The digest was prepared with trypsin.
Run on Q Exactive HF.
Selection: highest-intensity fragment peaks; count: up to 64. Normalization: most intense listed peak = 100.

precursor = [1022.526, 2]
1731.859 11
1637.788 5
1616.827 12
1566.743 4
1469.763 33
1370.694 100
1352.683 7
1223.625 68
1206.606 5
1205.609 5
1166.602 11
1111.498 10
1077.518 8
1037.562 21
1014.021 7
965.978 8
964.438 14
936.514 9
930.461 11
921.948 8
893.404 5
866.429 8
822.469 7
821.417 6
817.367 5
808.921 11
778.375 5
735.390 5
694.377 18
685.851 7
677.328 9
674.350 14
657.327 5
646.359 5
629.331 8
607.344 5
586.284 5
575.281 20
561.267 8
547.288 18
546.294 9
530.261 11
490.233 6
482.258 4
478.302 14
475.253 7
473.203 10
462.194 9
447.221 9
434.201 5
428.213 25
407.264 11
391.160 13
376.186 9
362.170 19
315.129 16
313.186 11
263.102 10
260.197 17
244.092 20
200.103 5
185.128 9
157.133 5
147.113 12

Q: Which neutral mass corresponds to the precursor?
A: It is 2043.037 Da, since (m/z − 1.00728) × 2 gives that value.

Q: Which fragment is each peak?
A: 147.11 y1; 157.13 a2; 185.13 b2; 200.10 int AQ; 244.09 int QD; 260.20 y2; 263.10 int DF; 313.19 b3; 315.13 int AQD; 362.17 int DFV; 391.16 int QDF; 407.26 y3; 428.21 b4; 478.30 y4; 490.23 int QDFV; 547.29 a5; 575.28 b5; 607.34 y5; 646.36 a6; 657.33 b6-NH3; 674.35 b6; 685.85 y12++; 694.38 y6; 735.39 y13++; 808.92 y14++; 821.42 b7; 822.47 y7; 866.43 y15++; 921.95 y16-NH3++; 930.46 y16++; 936.51 y8; 965.98 y17++; 1037.56 y9; 1166.60 y10; 1205.61 y11-H2O; 1206.61 y11-NH3; 1223.63 y11; 1352.68 y12-H2O; 1370.69 y12; 1469.76 y13; 1566.74 b14; 1616.83 y14; 1637.79 b15; 1731.86 y15

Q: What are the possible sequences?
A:
#1 LAQDFVFGETNKSEAFLK (near certain, 99%)

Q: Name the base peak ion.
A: The annotation at m/z 1370.694 is y12, which stands for the last 12 residues (FGETNKSEAFLK), charge 1+.

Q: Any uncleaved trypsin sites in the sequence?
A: Count: 1. Location: after K12.

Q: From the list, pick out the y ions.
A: y1, y2, y3, y4, y5, y6, y7, y8, y9, y10, y11, y12, y13, y14, y15, y16 and y17.

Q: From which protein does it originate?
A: Elongation factor 1-gamma (103316711, A0A7M7H607), residues 31 to 48.